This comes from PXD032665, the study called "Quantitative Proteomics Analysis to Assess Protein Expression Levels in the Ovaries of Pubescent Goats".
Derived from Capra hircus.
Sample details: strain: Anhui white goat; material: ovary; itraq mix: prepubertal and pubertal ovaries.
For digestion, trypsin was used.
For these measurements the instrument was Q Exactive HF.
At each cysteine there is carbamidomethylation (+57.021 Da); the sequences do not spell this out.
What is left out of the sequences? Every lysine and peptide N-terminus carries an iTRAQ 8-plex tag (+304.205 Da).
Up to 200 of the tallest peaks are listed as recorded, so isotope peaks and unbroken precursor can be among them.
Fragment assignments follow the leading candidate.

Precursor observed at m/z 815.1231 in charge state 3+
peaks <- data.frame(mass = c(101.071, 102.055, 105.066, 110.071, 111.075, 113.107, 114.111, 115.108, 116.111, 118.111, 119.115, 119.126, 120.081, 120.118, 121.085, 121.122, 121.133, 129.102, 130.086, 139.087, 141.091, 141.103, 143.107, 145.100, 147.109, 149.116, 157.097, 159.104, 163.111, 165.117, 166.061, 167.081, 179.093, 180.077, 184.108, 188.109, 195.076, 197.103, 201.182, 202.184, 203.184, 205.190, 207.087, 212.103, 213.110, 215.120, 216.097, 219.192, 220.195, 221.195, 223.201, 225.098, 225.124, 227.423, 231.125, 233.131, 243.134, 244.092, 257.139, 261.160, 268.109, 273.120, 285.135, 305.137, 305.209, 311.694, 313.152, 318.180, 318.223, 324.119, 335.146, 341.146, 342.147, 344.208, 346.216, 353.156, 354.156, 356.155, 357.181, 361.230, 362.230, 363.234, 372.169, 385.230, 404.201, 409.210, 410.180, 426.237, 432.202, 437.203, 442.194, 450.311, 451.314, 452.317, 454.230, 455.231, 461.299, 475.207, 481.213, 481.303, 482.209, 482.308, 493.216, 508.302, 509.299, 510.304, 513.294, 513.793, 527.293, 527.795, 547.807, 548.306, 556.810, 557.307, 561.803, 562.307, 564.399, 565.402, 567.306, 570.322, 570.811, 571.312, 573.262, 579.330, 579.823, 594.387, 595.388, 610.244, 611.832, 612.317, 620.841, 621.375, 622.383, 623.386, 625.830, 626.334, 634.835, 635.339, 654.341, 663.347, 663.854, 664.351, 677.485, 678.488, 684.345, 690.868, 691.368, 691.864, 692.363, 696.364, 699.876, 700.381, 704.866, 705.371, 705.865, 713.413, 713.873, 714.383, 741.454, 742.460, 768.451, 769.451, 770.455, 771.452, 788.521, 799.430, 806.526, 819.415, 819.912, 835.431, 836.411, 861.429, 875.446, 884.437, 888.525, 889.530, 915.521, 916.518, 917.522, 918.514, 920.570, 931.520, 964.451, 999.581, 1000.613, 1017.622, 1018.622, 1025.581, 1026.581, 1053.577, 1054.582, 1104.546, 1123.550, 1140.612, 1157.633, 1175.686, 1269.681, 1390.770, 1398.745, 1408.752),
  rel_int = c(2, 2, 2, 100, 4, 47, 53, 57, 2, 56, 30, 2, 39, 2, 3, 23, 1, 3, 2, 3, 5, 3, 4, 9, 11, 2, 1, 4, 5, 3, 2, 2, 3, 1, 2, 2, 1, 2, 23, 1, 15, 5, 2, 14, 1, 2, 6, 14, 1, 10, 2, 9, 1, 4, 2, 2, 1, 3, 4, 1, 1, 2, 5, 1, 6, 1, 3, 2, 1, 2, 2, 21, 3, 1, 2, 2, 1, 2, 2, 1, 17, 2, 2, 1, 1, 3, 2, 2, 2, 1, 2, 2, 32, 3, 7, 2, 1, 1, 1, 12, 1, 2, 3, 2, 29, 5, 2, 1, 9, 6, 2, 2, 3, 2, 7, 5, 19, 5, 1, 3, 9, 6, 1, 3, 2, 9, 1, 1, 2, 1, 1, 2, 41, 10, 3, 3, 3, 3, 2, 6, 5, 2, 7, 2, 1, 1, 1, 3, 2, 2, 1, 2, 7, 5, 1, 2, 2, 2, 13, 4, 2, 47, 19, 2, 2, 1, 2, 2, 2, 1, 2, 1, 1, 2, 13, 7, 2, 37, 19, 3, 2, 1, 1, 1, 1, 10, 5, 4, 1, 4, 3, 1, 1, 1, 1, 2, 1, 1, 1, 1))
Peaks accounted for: 451.314 y1, 564.399 y2, 677.485 y3, 806.526 y4, 920.570 y5, 1017.622 y6, 1175.686 y8, 1390.770 y10, 362.230 b1, 509.299 b2, 622.383 b3, 769.451 b4, 916.518 b5, 1053.577 b6, 527.293 b6++, 1140.612 b7, 570.811 b7++, 634.835 b8++, 663.347 b9++, 713.873 b10++, 819.415 b12++, 788.521 y4-H2O, 561.803 b7-H2O++, 625.830 b8-H2O++, 654.341 b9-H2O++, 704.866 b10-H2O++, 481.303 a2, 594.387 a3, 741.454 a4, 888.525 a5, 1025.581 a6, 184.108 int PN-CO, 197.103 int HS-CO, 207.087 int HS-H2O, 212.103 int PN, 216.097 int SQ, 225.098 int HS, 225.124 int EI-H2O, 243.134 int EI, 244.092 int NE, 257.139 int FH-CO, 261.160 int FL, 273.120 int SQG, 285.135 int FH, 313.152 int TPN, 335.146 int HSQ-H2O, 341.146 int PNE, 353.156 int HSQ, 432.202 int FFH, 442.194 int TPNE, 454.230 int PNEI, 101.071 Q immonium, 102.055 E immonium, 110.071 H immonium, 305.209 tag ion, 113.107 tag reporter, 114.111 tag reporter, 115.108 tag reporter, 116.111 tag reporter, 118.111 tag reporter, 119.115 tag reporter, 120.118 tag reporter, 121.122 tag reporter, 111.075 H immonium M+1, 342.147 int PNE M+1, 363.234 b1 M+1, 452.317 y1 M+1, 455.231 int PNEI M+1, 482.308 a2 M+1, 510.304 b2 M+1, 527.795 b6++ M+1, 562.307 b7-H2O++ M+1, 565.402 y2 M+1, 571.312 b7++ M+1, 595.388 a3 M+1, 623.386 b3 M+1, 626.334 b8-H2O++ M+1, 635.339 b8++ M+1, 663.854 b9++ M+1, 664.351 b9++ M+2, 678.488 y3 M+1, 705.371 b10-H2O++ M+1, 742.460 a4 M+1, 770.455 b4 M+1, 771.452 b4 M+2, 819.912 b12++ M+1, 889.530 a5 M+1, 917.522 b5 M+1, 1018.622 y6 M+1, 1026.581 a6 M+1, 1054.582 b6 M+1
Likeliest peptide: GFLFFHSQGTPNEIIK
Estimated probability: 99%
Also possible: none
Theoretical neutral mass: 2442.3521 Da | Precursor mass error: -1.9 ppm | Neutral mass: 2442.347 Da